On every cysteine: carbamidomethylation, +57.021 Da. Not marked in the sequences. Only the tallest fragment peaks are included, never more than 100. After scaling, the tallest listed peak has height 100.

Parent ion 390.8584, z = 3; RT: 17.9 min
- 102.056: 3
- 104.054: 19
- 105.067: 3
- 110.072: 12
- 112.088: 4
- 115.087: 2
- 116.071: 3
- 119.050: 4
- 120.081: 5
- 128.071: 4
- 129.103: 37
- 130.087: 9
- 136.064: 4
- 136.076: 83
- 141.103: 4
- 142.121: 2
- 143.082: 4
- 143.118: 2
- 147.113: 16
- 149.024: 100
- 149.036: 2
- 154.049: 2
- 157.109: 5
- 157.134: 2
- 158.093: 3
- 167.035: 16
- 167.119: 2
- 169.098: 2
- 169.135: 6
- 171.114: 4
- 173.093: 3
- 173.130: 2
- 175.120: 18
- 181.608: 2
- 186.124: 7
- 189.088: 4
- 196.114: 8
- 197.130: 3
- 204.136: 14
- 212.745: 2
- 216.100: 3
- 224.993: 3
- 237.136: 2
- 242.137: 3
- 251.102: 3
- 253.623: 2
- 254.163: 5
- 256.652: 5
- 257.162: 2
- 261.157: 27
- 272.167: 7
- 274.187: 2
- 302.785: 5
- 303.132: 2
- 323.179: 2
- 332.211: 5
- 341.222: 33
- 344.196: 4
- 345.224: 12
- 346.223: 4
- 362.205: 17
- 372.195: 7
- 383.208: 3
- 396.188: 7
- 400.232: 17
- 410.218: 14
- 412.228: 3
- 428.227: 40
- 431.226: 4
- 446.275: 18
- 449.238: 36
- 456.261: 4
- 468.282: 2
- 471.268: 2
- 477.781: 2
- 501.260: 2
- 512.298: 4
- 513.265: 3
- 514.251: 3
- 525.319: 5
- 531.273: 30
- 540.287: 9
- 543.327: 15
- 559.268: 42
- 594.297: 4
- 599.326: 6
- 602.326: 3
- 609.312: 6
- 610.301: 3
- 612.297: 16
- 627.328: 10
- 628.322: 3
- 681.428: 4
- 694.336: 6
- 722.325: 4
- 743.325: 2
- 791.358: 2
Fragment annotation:
ion	m/z
y1	147.113
y2	204.136
y3	261.157
y4	362.205
y4(2+)	181.608
y5	449.238
y6	612.297
b2	254.163
b4	428.227
b5	559.268
b6	722.325
y1-H2O	129.103
y1-NH3	130.087
y2-H2O	186.124
y4-H2O	344.196
y4-NH3(2+)	173.093
y5-H2O	431.226
y6-H2O	594.297
b2-NH3	237.136
b3-H2O	323.179
b4-H2O	410.218
b7-H2O	791.358
a4	400.232
a5	531.273
a6	694.336
internal ST	189.088
internal TGG	216.100
internal YS	251.102
internal STGG	303.132
imm. M	104.054
imm. R-NH3	112.088
imm. Y	136.076
Interpretation: RPSSMYSTGGK [confident, 99%]
Molecular formula: C48H79N15O17S
Theoretical neutral mass: 1169.5499 Da
Explained intensity: 52%
Order not fixed by the main ion series: R1-P2

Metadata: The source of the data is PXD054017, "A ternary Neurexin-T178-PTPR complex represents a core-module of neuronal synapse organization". The study's record names Mus musculus and Rattus norvegicus. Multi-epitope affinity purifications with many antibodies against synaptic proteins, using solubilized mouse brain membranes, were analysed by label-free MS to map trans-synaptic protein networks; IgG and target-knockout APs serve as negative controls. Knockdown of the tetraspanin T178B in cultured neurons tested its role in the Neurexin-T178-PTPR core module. Protease: trypsin. Fragmentation | HCD.